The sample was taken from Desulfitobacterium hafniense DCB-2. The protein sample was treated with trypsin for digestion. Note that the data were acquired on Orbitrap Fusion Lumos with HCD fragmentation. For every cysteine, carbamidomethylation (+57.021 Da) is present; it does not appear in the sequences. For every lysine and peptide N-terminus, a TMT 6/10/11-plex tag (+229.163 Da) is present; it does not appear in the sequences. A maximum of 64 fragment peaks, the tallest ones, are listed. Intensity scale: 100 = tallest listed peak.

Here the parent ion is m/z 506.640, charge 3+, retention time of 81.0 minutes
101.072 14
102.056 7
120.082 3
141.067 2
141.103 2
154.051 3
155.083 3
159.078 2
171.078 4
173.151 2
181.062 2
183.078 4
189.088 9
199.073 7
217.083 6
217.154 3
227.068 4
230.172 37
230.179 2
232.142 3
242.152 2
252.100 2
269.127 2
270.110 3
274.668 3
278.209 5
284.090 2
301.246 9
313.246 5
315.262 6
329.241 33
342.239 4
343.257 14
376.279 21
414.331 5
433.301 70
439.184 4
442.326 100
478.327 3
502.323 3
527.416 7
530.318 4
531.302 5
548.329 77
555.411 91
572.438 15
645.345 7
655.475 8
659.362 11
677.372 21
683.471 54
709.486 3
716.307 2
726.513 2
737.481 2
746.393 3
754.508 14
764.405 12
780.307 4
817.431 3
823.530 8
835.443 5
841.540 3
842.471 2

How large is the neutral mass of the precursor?
Applying (m/z − 1.00728) × 3 yields 1516.898 Da.

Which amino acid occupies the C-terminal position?
Lysine (K).

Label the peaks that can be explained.
376.28 (y1) | 433.30 (y2) | 217.15 (y2++) | 548.33 (y3) | 274.67 (y3++) | 677.37 (y4) | 764.41 (y5) | 835.44 (y6) | 329.24 (b1) | 442.33 (b2) | 555.41 (b3) | 683.47 (b4) | 754.51 (b5) | 841.54 (b6) | 530.32 (y3-H2O) | 531.30 (y3-NH3) | 659.36 (y4-H2O) | 746.39 (y5-H2O) | 817.43 (y6-H2O) | 737.48 (b5-NH3) | 823.53 (b6-H2O) | 301.25 (a1) | 414.33 (a2) | 527.42 (a3) | 655.48 (a4) | 726.51 (a5) | 141.07 (internal AS-H2O) | 159.08 (internal AS) | 189.09 (internal SE-CO) | 199.07 (internal SE-H2O) | 217.08 (internal SE) | 242.15 (internal LQ) | 101.07 (imm. Q) | 102.06 (imm. E) | 230.17 (intact tag)

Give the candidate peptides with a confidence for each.
VLLQASEN(+0.98)GK
Confidence in the match: 0.99